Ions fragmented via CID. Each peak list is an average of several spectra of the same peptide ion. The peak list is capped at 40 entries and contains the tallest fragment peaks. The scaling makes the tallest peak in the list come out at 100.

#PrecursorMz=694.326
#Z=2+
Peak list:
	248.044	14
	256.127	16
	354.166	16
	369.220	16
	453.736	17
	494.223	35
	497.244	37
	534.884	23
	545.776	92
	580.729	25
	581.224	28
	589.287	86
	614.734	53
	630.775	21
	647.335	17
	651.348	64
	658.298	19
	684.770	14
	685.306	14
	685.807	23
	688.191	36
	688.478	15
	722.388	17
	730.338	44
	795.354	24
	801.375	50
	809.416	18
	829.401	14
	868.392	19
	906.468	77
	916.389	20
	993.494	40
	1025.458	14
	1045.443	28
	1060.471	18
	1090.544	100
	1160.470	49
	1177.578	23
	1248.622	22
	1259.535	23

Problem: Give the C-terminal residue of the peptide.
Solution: Arginine, written R.

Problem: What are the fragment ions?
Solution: {"658.298": "b6", "685.306": "precursor-H2O(2+)", "685.807": "precursor-NH3(2+)", "730.338": "y6", "795.354": "b7", "801.375": "y7", "1025.458": "b9", "1045.443": "y9", "1160.470": "y10", "1259.535": "y11"}

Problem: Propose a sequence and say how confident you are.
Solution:
#1 KVDEDAHVMMGR 0.99

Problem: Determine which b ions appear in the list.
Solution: b6, b7 and b9.